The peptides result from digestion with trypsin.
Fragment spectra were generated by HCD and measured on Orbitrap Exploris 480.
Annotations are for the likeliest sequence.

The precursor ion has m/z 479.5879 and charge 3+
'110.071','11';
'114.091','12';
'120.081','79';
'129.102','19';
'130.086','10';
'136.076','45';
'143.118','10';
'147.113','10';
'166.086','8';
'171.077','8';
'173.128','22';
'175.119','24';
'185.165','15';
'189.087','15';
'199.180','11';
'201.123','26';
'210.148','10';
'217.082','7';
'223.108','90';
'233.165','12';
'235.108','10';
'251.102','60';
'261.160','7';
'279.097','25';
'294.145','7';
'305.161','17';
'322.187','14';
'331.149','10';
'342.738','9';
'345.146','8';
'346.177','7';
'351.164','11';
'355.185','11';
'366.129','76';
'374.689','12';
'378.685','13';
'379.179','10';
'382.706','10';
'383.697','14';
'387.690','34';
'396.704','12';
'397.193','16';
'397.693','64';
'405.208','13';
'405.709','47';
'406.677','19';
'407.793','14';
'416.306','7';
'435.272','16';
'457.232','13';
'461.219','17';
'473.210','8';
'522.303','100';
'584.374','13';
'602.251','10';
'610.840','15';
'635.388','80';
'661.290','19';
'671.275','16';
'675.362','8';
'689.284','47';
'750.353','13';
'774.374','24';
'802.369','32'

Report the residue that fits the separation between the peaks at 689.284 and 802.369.
A residue mass of 113.084, that of leucine or isoleucine (L/I), matches the observed gap of 113.085.

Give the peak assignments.
F immonium 120.081; y1 175.119; a2 189.087; b2 217.082; y2-NH3 305.161; y2 322.187; b6^2+ 345.146; y3 435.272; int(DRNS) 473.210; y4 522.303; b5 602.251; y10^2+ 610.840; y5 635.388; a6 661.290; b6-H2O 671.275; y11^2+ 675.362; b6 689.284; a7 774.374; b7 802.369

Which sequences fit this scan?
- SEDRNSLLSLFR: 99%

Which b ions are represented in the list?
b2, b5, b6 and b7.

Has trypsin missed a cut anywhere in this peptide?
1: after R4.

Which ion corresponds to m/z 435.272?
m/z 435.272 is labelled y3, which refers to the last 3 residues (LFR), charge 1+.

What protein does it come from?
SLC3A2 protein (SLC3A2, Q08DL0), residues 455 to 466.